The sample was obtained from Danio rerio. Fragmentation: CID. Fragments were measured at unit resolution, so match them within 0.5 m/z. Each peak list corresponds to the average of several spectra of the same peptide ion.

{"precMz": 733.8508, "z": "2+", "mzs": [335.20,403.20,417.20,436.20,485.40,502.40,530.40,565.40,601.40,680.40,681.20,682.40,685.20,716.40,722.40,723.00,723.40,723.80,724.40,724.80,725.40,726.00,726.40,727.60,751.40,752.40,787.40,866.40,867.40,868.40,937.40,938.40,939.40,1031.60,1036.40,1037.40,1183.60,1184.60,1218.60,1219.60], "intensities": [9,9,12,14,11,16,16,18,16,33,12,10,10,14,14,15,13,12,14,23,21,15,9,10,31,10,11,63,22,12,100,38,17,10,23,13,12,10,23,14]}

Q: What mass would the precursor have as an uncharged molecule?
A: 1465.687 Da, which is the difference m/z − 1.00728 multiplied by 2.

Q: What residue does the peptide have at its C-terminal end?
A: Arginine, i.e. R.

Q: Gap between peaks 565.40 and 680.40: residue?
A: The spacing of 115.00 matches aspartate (D), whose residue mass is 115.03.

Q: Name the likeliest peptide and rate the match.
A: LGIFVADADETC[Carbamidomethyl]R
Conf.: high

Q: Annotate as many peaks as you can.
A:
- y2, 335.20
- y3, 436.20
- a5, 502.40
- b5, 530.40
- y4, 565.40
- b6, 601.40
- y5, 680.40
- b7, 716.40
- p-H2O++, 724.80
- y6, 751.40
- y6 13C, 752.40
- b8, 787.40
- y7, 866.40
- y7 13C, 867.40
- y8, 937.40
- y8 13C, 938.40
- b10, 1031.60
- y9, 1036.40
- y9 13C, 1037.40
- y10, 1183.60
- y10 13C, 1184.60

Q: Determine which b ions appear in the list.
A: b5, b6, b7, b8 and b10.

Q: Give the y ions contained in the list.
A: y2, y3, y4, y5, y6, y7, y8, y9 and y10.

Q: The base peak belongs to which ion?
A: At m/z 937.40 the ion is y8, which denotes the last 8 residues (ADADETCR), charge 1+.

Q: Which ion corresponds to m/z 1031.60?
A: That peak, m/z 1031.60, is b10: the first 10 residues (LGIFVADADE), charge 1+.